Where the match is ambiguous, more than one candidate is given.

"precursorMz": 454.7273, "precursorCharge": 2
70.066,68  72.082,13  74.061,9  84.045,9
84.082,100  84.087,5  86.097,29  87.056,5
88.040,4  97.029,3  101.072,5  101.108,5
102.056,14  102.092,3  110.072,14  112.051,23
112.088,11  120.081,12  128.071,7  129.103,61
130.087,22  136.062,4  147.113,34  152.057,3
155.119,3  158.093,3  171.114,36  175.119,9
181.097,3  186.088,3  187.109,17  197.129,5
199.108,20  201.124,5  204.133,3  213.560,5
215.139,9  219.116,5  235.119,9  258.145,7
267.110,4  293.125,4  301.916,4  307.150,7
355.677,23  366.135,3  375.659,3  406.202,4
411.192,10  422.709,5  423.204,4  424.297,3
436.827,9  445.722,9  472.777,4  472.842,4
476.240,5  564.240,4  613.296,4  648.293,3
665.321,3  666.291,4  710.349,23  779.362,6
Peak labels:
y1 +K	147.113
y4 +EAE	476.240
y5 +H	613.296
y5^2+	307.150
y6 +P	710.349
y6^2+	355.677
y7^2+ +T	406.202
b2 +PT	199.108
y1-H2O	129.103
y1-NH3	130.087
y2-H2O	258.145
b2-H2O	181.097
a2	171.114
precursor-H2O^2+	445.722
int PHEAE	564.240
immonium P	70.066
immonium T	74.061
immonium E-H2O	84.045
immonium K-NH3	84.082
immonium K	101.108
immonium E	102.056
immonium H	110.072
Candidate: PTPHEAEK [0.98]
Molecular formula: C39H61N11O14
Mass error: +0.1 ppm
Bonds covered: 5 of 7
Protein's organism: Homo sapiens

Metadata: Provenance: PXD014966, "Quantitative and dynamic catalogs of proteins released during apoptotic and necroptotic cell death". Species sampled: Homo sapiens. Conditions of this sample: treatment: vehicle (DMSO); time: 7 h; method: label-free. Proteins were subjected to digestion with trypsin. The technique used to fragment the peptides was HCD.